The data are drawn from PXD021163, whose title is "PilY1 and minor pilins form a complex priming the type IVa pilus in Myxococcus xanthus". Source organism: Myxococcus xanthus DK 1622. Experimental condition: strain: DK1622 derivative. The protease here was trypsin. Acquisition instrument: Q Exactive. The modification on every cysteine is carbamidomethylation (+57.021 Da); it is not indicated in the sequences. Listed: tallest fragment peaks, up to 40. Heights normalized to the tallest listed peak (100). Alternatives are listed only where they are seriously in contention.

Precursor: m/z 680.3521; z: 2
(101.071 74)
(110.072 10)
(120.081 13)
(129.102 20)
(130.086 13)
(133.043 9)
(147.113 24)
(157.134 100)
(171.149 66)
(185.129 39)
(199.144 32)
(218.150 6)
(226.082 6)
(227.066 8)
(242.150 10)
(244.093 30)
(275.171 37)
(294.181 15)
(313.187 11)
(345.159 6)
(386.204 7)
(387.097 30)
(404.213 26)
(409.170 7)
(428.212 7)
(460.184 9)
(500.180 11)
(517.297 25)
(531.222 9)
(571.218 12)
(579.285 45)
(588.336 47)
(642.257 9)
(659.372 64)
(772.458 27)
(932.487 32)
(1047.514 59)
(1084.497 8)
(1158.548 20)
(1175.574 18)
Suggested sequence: ALQDCLAALEGAK
Reliability: 99%
Lower-ranked matches: n/a
Elemental formula: C57H98N16O20S; Theoretical neutral mass: 1358.6864 Da; Error: +2.4 ppm; Explained intensity: 78%; Bond coverage: 11 of 12; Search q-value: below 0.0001; Taxon: Myxococcus xanthus
Annotation: a2 157.13; Imm-Q 101.07; y7 659.37; y10 1047.51; y6 588.34; y11-H2O++ 579.29; b2 185.13; y3 275.17; y9 932.49; internal QD 244.09; y8 772.46; y4 404.21; y5 517.30; y1 147.11; y1-H2O 129.10; y11-NH3 1158.55; y11 1175.57; y1-NH3 130.09; b5-NH3 571.22; b3 313.19; internal LQ 242.15; internal DCLA 460.18; Imm-C(cam) 133.04; y4-H2O 386.20; b4 428.21; y2 218.15; internal CLA 345.16